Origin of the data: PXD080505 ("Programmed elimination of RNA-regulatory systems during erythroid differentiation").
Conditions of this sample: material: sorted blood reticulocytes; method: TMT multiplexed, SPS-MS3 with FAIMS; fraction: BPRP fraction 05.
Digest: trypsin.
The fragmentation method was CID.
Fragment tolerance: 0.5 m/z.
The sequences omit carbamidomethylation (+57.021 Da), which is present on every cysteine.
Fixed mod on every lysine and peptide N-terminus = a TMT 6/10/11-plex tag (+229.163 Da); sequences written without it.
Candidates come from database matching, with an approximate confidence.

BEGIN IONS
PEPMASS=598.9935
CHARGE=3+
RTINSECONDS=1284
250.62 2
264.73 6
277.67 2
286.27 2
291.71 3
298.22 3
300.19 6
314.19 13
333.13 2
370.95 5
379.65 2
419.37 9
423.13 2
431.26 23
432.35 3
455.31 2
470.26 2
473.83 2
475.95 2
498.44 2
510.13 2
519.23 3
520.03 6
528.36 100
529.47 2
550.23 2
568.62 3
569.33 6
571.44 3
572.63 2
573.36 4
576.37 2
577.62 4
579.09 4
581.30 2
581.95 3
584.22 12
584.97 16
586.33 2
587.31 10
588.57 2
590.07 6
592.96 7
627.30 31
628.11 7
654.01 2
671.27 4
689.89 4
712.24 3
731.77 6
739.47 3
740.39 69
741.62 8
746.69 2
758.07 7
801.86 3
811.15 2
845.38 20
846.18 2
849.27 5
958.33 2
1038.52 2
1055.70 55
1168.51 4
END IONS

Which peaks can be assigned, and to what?
* 333.13 = y3
* 584.22 = y5
* 671.27 = y6
* 379.65 = y7(2+)
* 845.38 = y8
* 958.33 = y9
* 528.36 = y10(2+)
* 1168.51 = y11
* 584.97 = y11(2+)
* 431.26 = b2
* 627.30 = b4
* 740.39 = b5
* 419.37 = b6(2+)
* 314.19 = b4(2+) or y9-18(3+)
* 432.35 = b2 13C
* 628.11 = b4 13C
* 846.18 = y8 13C

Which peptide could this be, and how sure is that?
{"SNPVIPISSSNHSAR": "very strong"}

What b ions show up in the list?
b2, b4, b5 and b6.

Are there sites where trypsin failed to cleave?
No missed cleavages.

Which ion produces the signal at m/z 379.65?
m/z 379.65 is identified as y7(2+), representing the last 7 residues (SSNHSAR), charge 2+.

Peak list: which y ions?
y3, y5, y6, y7, y8, y9, y10 and y11.